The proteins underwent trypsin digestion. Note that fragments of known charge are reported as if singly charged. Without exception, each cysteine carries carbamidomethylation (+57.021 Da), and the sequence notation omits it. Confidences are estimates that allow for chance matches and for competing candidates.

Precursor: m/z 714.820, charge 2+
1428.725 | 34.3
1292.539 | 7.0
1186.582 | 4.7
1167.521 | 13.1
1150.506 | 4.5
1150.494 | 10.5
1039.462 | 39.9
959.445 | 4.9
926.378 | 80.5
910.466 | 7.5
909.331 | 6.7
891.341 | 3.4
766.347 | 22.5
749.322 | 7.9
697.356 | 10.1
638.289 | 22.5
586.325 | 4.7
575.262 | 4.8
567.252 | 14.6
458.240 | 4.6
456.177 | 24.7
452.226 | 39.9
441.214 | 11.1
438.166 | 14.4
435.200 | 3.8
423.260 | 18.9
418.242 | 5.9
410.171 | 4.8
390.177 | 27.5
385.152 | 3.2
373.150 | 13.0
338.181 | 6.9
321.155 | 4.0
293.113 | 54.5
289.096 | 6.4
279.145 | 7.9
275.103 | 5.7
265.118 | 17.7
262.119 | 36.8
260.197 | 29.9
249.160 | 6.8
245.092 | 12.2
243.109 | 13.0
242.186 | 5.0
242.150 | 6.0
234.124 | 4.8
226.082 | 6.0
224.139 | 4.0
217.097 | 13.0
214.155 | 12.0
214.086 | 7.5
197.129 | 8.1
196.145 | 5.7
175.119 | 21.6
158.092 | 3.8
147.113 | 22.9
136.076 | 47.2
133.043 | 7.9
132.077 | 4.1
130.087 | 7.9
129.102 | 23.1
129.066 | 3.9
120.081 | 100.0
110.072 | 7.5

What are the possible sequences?
FNQICQADNYR
Probability: 0.99

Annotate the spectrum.
- 120.081: F immonium
- 926.378: y7
- 136.076: Y immonium
- 452.226: y3
- 1039.462: y8
- 262.119: b2
- 390.177: b3
- 766.347: y6
- 638.289: y5
- 175.119: y1
- 567.252: y4
- 1167.521: y9
- 373.150: b3-NH3
- 243.109: int. NQ
- 245.092: b2-NH3
- 214.155: int. QI-CO
- 1150.494: y9-NH3
- 749.322: y6-NH3
- 133.043: C(cam) immonium
- 338.181: y2
- 289.096: int. CQ
- 242.150: int. QI
- 575.262: y9-H2O++
- 234.124: a2
- 321.155: y2-NH3
- 158.092: y1-NH3
- 435.200: y3-NH3

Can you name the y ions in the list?
y1, y2, y3, y4, y5, y6, y7, y8 and y9.

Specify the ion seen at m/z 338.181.
Assignment for m/z 338.181: y2, i.e. the last 2 residues (YR), charge 1+.

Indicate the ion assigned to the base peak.
The ion F immonium accounts for m/z 120.081: the immonium ion of phenylalanine.